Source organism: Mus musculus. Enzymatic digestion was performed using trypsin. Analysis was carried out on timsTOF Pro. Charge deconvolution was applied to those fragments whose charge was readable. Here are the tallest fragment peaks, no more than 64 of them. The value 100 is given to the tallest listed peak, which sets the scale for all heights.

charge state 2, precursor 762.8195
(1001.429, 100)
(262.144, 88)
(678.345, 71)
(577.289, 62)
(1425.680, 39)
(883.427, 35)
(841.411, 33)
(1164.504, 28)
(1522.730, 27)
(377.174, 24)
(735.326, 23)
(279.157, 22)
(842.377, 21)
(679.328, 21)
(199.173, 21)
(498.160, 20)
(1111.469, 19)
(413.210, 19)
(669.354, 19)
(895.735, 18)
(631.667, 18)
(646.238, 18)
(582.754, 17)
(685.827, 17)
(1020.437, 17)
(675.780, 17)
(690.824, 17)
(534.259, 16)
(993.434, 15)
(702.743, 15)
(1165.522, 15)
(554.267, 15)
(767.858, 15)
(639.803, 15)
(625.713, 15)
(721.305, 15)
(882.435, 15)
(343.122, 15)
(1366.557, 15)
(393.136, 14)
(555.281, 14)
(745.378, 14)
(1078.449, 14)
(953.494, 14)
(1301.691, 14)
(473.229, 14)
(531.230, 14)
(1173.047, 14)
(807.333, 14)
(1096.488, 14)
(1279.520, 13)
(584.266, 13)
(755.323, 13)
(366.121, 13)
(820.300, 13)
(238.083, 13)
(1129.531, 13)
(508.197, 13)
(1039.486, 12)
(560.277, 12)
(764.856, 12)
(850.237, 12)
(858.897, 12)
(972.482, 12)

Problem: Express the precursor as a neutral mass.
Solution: 1523.624 Da [(m/z − 1.00728) × 2].

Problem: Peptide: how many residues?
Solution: 13 amino acid residues.

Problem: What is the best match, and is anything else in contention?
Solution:
1) SASDYC(cam)YTSLN(deam)SR, 0.85
2) another sequence or form, 0.15

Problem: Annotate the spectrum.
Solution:
1001.429 y8
678.345 y6
577.289 y5
841.411 y7
1164.504 y9
377.174 y3
582.754 y9++
343.122 b4-H2O
1366.557 y11
473.229 y4-NH3
1279.520 y10
560.277 y5-NH3

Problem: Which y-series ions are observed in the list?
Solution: y3, y5, y6, y7, y8, y9, y10 and y11.